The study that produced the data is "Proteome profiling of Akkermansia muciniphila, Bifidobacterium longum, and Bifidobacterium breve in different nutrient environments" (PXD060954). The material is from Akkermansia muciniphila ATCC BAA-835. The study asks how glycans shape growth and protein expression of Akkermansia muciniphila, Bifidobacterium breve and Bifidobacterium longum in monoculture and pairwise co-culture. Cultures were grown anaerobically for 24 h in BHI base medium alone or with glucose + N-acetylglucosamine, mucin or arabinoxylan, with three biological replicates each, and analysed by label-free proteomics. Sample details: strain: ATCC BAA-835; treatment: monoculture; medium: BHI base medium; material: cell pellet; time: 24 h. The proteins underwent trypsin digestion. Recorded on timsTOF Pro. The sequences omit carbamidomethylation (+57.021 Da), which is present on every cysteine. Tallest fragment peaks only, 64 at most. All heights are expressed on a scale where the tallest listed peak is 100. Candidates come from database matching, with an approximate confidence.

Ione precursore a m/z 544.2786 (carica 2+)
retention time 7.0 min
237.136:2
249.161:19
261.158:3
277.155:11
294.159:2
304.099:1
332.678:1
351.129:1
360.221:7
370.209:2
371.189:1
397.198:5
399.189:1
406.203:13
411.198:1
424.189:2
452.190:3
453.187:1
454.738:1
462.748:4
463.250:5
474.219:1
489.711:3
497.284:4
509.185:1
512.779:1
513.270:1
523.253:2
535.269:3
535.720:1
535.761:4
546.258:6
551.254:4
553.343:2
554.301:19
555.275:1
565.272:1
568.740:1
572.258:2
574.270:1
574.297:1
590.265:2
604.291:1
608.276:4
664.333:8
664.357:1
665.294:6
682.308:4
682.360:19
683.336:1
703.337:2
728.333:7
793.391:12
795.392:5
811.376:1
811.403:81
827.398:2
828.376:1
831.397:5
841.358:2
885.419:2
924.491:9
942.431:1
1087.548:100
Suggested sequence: YIEQGHVGGK 99%
Modified residues: none; Formula: C48H74N14O15; Error: -2.9 ppm; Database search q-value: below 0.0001; Protein: Putative K(+)-stimulated pyrophosphate-energized sodium pump (hppA, B2ULG2); Residues: 683-692; Protein's organism: Akkermansia muciniphila; Stretches of unproven order: G8-K10
Assigned peaks: 261.158 y3 +GGK | 360.221 y4 +V | 497.284 y5 +H | 554.301 y6 +G | 682.360 y7 +Q | 811.403 y8 +E | 924.491 y9 +I | 462.748 y9 2+ | 277.155 b2 +YI | 406.203 b3 +E | 728.333 b6 +QGH | 827.398 b7 +V | 793.391 y8-H2O | 397.198 y8-H2O 2+ | 249.161 a2 | 535.269 parent-H2O 2+ | 535.761 parent-NH3 2+ | 1087.548 parent | 237.136 int HV | 371.189 int IEQ | 452.190 int EQGH | 463.250 y9 2+ M+1